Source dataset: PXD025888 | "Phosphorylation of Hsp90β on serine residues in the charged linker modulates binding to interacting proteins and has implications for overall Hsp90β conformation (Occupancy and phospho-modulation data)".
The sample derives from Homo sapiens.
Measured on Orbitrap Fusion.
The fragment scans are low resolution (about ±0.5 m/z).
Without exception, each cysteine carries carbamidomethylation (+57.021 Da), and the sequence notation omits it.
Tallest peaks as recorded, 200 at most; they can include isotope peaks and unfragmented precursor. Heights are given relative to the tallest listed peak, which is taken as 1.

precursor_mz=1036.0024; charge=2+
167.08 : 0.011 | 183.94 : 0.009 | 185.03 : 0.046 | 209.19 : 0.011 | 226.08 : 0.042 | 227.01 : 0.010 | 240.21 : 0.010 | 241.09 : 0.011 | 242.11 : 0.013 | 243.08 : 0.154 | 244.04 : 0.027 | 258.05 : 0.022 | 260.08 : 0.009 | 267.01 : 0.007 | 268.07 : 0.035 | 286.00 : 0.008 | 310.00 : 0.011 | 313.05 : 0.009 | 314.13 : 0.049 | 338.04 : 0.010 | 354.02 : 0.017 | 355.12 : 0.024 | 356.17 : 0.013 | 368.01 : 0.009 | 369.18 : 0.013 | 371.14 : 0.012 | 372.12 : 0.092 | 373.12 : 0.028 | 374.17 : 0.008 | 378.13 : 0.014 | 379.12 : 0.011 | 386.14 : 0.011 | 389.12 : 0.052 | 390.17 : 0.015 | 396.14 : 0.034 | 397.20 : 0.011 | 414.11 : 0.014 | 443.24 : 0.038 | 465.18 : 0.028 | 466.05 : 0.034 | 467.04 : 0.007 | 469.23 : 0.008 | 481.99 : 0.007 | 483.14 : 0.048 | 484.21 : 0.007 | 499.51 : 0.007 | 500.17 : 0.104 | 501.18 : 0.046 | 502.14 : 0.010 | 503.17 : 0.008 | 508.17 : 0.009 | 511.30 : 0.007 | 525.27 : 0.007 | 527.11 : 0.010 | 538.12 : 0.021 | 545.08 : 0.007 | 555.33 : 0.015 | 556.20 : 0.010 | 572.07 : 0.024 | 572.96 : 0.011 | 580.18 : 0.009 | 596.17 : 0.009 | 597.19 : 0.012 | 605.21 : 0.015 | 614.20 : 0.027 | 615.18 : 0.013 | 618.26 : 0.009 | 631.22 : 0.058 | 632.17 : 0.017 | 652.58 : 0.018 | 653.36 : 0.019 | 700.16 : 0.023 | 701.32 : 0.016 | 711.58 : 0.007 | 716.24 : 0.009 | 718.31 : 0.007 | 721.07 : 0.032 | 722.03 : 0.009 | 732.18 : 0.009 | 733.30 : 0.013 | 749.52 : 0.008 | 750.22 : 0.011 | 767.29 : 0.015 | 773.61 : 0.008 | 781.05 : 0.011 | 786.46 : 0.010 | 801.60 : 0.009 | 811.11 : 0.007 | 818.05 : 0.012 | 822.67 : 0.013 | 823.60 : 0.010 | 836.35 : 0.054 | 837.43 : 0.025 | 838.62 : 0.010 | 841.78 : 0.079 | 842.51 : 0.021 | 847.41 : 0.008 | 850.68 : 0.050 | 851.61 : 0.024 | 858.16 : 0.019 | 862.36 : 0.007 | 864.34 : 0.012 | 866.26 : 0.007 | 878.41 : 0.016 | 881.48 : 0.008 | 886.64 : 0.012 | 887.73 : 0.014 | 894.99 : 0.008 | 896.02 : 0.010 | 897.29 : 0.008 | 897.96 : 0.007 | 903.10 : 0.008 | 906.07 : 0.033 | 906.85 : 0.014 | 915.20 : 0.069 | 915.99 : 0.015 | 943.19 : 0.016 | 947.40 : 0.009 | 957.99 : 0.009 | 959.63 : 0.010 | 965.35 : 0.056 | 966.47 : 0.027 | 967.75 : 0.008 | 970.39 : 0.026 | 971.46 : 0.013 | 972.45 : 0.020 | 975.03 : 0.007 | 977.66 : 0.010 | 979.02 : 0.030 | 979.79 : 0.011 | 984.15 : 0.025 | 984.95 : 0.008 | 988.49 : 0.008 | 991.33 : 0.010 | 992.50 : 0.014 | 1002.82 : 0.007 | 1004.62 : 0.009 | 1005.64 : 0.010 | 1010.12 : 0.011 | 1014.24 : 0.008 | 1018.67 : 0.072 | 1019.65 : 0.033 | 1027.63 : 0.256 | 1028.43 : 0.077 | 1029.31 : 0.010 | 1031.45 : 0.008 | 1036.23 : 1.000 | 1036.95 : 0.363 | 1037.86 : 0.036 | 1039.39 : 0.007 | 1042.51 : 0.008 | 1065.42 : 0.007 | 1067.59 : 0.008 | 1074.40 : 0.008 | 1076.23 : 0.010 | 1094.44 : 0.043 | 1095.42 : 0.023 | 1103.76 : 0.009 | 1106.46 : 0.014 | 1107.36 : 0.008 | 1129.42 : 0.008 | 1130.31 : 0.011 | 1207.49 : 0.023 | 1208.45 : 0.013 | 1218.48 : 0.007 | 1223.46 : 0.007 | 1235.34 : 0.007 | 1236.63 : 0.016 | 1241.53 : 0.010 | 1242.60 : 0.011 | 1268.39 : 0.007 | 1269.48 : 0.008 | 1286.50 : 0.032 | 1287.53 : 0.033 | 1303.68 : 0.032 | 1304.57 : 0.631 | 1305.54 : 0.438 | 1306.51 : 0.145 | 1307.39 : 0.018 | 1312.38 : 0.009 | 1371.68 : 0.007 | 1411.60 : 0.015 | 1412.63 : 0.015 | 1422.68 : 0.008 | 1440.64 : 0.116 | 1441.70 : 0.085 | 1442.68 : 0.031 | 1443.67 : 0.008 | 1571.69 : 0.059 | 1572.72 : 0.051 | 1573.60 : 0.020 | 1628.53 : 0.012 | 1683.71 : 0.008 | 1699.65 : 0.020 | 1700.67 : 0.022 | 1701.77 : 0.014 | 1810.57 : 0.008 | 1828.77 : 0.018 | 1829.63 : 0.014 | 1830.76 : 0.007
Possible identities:
  NQEQMK(+8)PLEEK(+8)QEEER(+10) (confidence 0.99)
Modifications: a heavy SILAC label on K6, a heavy SILAC label on K11 and a heavy SILAC label on R16 | Calculated mass: 2069.9898 Da | Mass error: +0.2 ppm | Bonds covered: 14 of 15 | Source protein: 26S proteasome regulatory subunit 4 (PSMC1, P62191) | Taxon: Homo sapiens
Peak identities: 1304.57 is y(10)+ | 1305.54 is y(10)+ isotope | 243.08 is b(2)+ | 1440.64 is y(11)+ | 500.17 is b(4)+ | 372.12 is b(3)+ | 1441.70 is y(11)+ isotope | 915.20 is y(14)++ | 1571.69 is y(12)+ | 631.22 is b(5)+ | 965.35 is y(7)+ | 836.35 is y(6)+ | 1572.72 is y(12)+ isotope | 314.13 is y(2)+ | 483.14 is b(4)-NH3+ | 501.18 is b(4)+ isotope | 185.03 is y(1)+ | 1094.44 is y(8)+ | 226.08 is b(2)-NH3+ | 443.24 is y(3)+ | 1287.53 is y(10)-NH3+ | 1286.50 is y(10)-H2O+ | 979.02 is y(15)++ | 373.12 is b(3)+ isotope | 614.20 is b(5)-NH3+ | 966.47 is y(7)+ isotope | 837.43 is y(6)+ isotope | 355.12 is b(3)-NH3+ | 572.07 is y(4)+ | 1095.42 is y(8)+ isotope | 700.16 is y(5)+ | 1828.77 is y(14)+ | 632.17 is b(5)+ isotope | 354.02 is b(3)-H2O+ | 767.29 is b(6)+ | 1106.46 is b(9)+ | 1829.63 is y(14)+ isotope | 615.18 is b(5)-NH3+ isotope | 572.96 is y(4)+ isotope | 1107.36 is b(9)+ isotope | 484.21 is b(4)-NH3+ isotope